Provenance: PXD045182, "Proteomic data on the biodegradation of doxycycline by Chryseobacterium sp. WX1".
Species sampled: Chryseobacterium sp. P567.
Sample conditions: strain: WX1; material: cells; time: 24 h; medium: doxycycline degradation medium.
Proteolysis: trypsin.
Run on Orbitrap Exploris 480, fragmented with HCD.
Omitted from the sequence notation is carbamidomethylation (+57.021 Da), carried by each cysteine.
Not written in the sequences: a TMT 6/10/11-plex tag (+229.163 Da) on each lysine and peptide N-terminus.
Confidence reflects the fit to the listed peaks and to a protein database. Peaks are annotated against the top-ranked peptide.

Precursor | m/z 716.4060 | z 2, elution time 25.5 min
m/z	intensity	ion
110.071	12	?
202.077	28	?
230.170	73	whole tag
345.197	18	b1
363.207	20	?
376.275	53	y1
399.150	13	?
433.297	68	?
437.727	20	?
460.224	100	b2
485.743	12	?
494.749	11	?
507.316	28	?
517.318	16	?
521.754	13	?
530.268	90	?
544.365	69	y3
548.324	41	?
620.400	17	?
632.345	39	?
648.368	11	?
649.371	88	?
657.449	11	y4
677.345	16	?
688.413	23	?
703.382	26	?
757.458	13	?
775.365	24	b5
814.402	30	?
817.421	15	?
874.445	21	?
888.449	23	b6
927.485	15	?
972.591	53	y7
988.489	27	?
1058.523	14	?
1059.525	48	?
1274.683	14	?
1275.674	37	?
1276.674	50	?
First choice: DN[Deamidated]SVEIPAK
Confidence: almost certain
Mass error: -3.4 ppm
Matched intensity: 33%
Cleavages seen: 5 of 8
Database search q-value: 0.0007
Protein match: Glutamine synthetase type III (EU348_18090, A0A411DRI2)
Residues: 20-28
Order taken from the database: S3-E5, P7-A8